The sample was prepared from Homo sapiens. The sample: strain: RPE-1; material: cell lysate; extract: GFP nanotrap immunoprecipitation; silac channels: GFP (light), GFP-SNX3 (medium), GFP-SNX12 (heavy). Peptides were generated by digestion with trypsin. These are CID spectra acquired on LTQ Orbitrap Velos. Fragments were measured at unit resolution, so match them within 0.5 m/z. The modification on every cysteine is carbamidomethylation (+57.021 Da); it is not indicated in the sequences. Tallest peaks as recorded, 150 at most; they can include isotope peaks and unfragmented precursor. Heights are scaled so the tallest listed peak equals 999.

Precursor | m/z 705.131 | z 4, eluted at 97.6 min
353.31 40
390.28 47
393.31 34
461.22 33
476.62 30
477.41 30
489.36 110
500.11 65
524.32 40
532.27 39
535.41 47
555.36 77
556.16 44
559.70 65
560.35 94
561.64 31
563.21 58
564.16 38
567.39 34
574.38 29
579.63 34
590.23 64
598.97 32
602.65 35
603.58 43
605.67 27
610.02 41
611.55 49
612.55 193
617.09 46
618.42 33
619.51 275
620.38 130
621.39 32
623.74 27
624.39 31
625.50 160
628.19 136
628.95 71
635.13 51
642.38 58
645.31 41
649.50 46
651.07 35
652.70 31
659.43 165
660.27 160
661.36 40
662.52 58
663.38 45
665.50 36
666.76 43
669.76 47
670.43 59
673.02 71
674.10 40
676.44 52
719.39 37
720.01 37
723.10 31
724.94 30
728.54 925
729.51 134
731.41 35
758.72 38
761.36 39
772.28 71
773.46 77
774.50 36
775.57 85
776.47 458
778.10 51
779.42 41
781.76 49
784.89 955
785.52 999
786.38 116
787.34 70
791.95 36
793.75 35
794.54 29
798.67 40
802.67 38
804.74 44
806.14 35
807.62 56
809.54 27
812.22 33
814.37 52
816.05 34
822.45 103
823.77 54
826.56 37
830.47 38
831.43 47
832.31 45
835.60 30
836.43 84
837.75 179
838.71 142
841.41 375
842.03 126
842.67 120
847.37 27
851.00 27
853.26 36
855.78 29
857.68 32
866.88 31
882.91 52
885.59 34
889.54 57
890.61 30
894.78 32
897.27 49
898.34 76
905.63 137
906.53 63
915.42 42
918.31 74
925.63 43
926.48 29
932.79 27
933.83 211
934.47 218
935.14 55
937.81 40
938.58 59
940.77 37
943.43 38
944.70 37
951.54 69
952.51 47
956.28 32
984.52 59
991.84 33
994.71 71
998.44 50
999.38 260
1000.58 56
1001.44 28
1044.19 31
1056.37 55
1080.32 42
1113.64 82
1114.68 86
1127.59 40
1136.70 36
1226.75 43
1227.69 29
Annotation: y6 = 779.42, y7 = 836.43, y8 = 999.38, y9 = 1127.59, y10(2+) = 628.19, y12(2+) = 728.54, y13(2+) = 784.89, y14(2+) = 841.41, y15(2+) = 905.63, y16(2+) = 933.83, b5 = 461.22, b6 = 560.35, b7 = 659.43, b8 = 822.45, b9 = 951.54, b12(2+) = 625.50, b9 13C = 952.51
Peptide call: GLK[+8.0142]PGVVYEGQLISIQQYGHQEVTR[+10.0083] (99%)
Modifications: a heavy SILAC label on K3 and a heavy SILAC label on R25 | Molecular formula: C113[13C]12H199N29[15N]6O38 | Explained intensity: 31% | Backbone bonds with an ion: 14 of 24 | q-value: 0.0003 | Species: Homo sapiens | Neutral mass: 2816.495 Da